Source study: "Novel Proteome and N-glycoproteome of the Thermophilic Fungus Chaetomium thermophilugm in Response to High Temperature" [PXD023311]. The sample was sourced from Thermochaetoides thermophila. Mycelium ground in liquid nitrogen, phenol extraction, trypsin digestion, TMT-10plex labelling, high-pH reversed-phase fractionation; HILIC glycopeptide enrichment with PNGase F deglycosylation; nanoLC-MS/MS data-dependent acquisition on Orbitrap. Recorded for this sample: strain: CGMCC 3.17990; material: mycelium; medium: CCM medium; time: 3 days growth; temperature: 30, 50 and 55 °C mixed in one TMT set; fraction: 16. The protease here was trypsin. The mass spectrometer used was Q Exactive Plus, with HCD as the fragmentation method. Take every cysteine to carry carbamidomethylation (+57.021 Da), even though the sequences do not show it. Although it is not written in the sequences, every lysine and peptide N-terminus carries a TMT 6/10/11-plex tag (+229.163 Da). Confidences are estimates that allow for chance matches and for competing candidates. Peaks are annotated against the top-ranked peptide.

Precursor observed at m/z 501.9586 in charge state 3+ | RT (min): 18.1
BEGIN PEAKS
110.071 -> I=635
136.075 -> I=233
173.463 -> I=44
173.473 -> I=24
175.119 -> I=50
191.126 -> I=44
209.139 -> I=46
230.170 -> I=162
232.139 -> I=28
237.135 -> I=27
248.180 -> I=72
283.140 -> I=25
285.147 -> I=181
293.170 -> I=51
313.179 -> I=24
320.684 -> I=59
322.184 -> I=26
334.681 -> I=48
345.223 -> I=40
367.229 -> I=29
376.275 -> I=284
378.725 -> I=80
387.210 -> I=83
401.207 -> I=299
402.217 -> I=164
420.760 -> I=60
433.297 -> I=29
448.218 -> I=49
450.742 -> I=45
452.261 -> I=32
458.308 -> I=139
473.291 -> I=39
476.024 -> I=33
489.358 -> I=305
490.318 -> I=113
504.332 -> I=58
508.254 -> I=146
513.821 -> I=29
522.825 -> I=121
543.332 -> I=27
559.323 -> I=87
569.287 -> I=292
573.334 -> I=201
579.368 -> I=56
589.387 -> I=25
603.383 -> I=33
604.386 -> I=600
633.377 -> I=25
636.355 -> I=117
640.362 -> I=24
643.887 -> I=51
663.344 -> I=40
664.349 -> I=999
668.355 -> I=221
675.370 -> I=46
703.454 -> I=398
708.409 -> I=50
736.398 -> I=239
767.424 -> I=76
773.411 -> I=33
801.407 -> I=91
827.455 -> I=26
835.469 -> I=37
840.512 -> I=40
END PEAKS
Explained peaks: 664.349: b(4) | 110.071: Imm-H | 604.386: y(3) | 703.454: y(4) | 489.358: y(2) | 401.207: b(5)(2+) | 376.275: y(1) | 136.075: Imm-Y | 402.217: b(2) | 230.170: tag ion | 508.254: b(7)(2+) | 636.355: a(4) | 801.407: b(5) | 420.760: y(5)(2+) | 209.139: int(HV-28) | 450.742: b(6)(2+) | 840.512: y(5) | 473.291: a(3) | 773.411: a(5) | 237.135: int(HV)
Rank 1: GDVYHVDLK (secure)
PTMs: only the fixed ones
Precursor mass error: +2.7 ppm
Share of listed intensity explained: 61%
Bonds covered: 6 of 8
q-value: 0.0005
Organism: Chaetomium thermophilum
Residues whose order the peaks leave open: G1-D2, V3-Y4